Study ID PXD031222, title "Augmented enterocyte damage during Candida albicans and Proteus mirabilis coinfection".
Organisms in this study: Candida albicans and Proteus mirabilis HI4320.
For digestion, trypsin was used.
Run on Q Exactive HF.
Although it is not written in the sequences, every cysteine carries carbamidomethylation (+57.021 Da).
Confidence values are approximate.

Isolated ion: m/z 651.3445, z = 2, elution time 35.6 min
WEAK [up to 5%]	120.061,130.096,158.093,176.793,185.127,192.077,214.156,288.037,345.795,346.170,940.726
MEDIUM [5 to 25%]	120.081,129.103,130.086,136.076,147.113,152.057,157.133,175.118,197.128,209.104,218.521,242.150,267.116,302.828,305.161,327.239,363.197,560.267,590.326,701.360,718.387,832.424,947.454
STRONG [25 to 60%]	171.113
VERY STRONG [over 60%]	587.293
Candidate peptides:
- LGAIDNQGGLTSR - near certain, 99%
Mods: none; Chemical formula: C53H92N18O20; Calculated monoisotopic mass: 1300.6735 Da; Precursor mass error: +0.7 ppm; Intensity explained: 36%; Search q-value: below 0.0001; Protein match: ATP-dependent RNA helicase (hrpB, B4EUD9)
What each peak is: {"171.113": "b2", "242.150": "b3", "947.454": "y9", "175.118": "y1", "590.326": "y6", "832.424": "y8", "718.387": "y7", "701.360": "y7-NH3", "363.197": "y3", "214.156": "a3", "158.093": "y1-NH3", "346.170": "y3-NH3"}